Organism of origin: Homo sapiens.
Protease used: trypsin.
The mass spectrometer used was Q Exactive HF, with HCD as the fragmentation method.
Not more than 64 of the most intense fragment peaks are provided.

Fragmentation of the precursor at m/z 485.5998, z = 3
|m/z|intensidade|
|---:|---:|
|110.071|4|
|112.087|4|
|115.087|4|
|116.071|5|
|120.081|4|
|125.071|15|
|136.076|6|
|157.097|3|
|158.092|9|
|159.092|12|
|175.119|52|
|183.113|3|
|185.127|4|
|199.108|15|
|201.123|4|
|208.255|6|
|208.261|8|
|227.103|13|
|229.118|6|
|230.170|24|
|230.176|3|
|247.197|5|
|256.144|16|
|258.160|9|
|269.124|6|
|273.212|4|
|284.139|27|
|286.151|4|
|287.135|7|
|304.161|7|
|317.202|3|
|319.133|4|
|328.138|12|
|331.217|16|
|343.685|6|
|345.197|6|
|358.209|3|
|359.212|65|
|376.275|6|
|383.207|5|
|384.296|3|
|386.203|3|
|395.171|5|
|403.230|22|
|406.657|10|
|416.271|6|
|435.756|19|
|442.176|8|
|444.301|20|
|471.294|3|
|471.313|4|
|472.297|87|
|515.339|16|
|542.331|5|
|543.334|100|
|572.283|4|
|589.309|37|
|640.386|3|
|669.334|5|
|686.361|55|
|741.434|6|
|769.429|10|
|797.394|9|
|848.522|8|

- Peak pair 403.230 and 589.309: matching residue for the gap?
  The peaks are 186.079 apart, matching tryptophan (W) with residue mass 186.079.

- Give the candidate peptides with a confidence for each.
  [TMT6plex]-ELAPEPWVER
Probability correct: 99%
Alternatives: none in contention

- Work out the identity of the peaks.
  immonium R-NH3 = 112.087, y1-NH3 = 158.092, immonium W = 159.092, y1 = 175.119, internal LA = 185.127, internal PE-CO = 199.108, internal VE-CO = 201.123, internal PE = 227.103, internal VE = 229.118, intact tag = 230.170, internal PW-CO = 256.144, internal PW = 284.139, y2-H2O = 286.151, y2-NH3 = 287.135, y2 = 304.161, a1 = 331.217, y5²⁺ = 343.685, b1 = 359.212, internal PWV = 383.207, y3-NH3 = 386.203, y3 = 403.230, a2 = 444.301, b2 = 472.297, a3 = 515.339, b3 = 543.334, y4-NH3 = 572.283, y4 = 589.309, b4 = 640.386, y5-NH3 = 669.334, y5 = 686.361, a5 = 741.434, b5 = 769.429, y6-H2O = 797.394

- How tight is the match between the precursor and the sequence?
  m/z calculated: 485.5995. Resulting error: +0.5 ppm.

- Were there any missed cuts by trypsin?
  None were missed.